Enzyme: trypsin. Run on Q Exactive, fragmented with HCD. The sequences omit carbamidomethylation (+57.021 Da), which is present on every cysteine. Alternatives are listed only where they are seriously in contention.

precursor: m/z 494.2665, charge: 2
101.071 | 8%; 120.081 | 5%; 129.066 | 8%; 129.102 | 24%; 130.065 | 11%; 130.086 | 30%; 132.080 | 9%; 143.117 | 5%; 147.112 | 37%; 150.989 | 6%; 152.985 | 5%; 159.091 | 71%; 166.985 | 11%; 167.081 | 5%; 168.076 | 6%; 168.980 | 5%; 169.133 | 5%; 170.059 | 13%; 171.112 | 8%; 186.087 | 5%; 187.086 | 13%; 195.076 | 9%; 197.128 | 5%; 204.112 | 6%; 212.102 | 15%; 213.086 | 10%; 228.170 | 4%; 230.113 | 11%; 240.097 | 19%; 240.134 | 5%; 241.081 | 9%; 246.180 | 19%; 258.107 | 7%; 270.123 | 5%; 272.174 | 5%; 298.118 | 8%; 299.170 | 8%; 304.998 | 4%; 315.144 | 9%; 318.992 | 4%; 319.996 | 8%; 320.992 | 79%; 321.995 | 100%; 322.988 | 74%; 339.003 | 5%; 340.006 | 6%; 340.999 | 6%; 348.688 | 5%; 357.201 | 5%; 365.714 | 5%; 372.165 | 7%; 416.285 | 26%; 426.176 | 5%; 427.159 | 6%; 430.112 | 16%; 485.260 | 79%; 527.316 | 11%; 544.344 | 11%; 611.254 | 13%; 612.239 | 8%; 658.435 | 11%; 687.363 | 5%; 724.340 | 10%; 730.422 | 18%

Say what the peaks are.
y(1)+ +K 147.112
y(2)+ +V 246.180
y(4)+ +GL 416.285
y(5)+ +Q 544.344
y(6)+ +W 730.422
y(6)++ 365.714
b(2)+ +QE 258.107
y(1)-H2O+ 129.102
y(1)-NH3+ 130.086
y(2)-H2O+ 228.170
y(5)-NH3+ 527.316
y(6)-NH3++ 357.201
b(2)-H2O+ 240.097
b(2)-NH3+ 241.081
b(3)-H2O+ 426.176
b(3)-NH3+ 427.159
b(5)-H2O+ 611.254
b(5)-NH3+ 612.239
b(6)-H2O+ 724.340
a(1)+ 101.071
a(2)+ 230.113
p-H2O++ 485.260
internal GL-CO 143.117
internal GL 171.112
internal QG 186.087
internal QGL 299.170
internal WQ 315.144
internal WQG 372.165
imm W 159.091

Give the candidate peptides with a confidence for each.
1. QEWQGLVK: 0.99

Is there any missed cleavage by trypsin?
No missed sites.

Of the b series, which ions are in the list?
b2.

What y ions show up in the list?
y1, y2, y4, y5 and y6.